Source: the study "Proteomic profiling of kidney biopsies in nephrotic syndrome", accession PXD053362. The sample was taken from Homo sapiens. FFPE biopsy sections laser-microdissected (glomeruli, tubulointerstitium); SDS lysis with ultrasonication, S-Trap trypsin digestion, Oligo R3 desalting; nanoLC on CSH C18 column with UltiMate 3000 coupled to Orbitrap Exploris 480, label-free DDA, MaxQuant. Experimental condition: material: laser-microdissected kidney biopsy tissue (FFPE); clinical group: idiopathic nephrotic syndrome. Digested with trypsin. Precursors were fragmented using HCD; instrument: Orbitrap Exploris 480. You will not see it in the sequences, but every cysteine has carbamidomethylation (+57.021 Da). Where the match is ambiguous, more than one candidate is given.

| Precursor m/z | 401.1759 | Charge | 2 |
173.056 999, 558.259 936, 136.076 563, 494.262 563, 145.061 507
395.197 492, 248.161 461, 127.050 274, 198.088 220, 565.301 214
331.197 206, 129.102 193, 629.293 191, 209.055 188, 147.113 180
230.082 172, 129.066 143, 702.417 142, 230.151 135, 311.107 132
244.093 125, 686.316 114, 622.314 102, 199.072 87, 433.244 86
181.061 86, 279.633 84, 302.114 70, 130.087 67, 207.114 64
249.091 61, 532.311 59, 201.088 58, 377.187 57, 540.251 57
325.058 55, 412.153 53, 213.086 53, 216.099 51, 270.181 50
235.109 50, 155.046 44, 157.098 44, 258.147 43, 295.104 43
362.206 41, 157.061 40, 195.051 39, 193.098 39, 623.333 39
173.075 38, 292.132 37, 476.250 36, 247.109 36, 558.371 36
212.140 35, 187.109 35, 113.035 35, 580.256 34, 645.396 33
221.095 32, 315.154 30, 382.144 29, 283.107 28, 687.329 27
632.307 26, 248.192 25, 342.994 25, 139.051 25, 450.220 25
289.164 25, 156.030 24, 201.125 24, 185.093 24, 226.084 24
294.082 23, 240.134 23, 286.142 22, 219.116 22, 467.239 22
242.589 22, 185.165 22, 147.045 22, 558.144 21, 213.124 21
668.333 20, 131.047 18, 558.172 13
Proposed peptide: DGAYM(ox)TK
Estimated confidence: confident
Chemical formula: C33H52N8O13S
Protein: Keratin, type II cytoskeletal 1 (KRT1, P04264)
Precursor neutral mass: 800.337 Da
Residues whose order the peaks leave open: none
Fragment ions: 129.066 -> internal-GA, 129.102 -> y1-18, 130.087 -> y1-17, 136.076 -> imm Y, 145.061 -> a2, 147.113 -> y1, 155.046 -> b2-18, 173.056 -> b2, 207.114 -> internal-AY-28, 216.099 -> a3, 221.095 -> internal-M(ox)T-28, 226.084 -> b3-18, 230.151 -> y2-18, 235.109 -> internal-AY, 244.093 -> b3, 248.161 -> y2, 249.091 -> internal-M(ox)T, 279.633 -> y4(2+), 292.132 -> internal-GAY, 311.107 -> internal-YM(ox), 315.154 -> y5(2+), 331.197 -> y3-64, 377.187 -> y3-18, 382.144 -> internal-AYM(ox), 395.197 -> y3, 412.153 -> internal-YM(ox)T, 494.262 -> y4-64, 540.251 -> y4-18, 558.259 -> y4, 565.301 -> y5-64, 629.293 -> y5, 686.316 -> y6